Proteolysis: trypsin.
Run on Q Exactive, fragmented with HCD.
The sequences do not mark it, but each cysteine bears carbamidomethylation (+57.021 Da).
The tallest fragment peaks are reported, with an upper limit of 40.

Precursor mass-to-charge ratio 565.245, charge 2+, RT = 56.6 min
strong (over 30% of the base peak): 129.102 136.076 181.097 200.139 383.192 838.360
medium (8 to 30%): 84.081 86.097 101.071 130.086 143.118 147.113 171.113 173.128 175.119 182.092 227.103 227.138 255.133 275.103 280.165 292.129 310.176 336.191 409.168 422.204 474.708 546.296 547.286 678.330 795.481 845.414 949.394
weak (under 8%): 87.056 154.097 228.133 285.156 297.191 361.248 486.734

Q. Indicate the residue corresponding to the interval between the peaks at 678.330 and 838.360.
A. Delta = 160.030; match: cysteine (C) with carbamidomethylation (residue mass 160.031).

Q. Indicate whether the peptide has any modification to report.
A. Negative.

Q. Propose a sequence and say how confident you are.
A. YQCSDDTLK (confidence 99%)

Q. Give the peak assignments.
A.
147.11 y1
361.25 y3
678.33 y6
838.36 y7
292.13 b2
129.10 y1-H2O
130.09 y1-NH3
949.39 y8-NH3
474.71 y8-H2O++
275.10 b2-NH3
84.08 immonium K-NH3
86.10 immonium L/I
101.07 immonium Q
136.08 immonium Y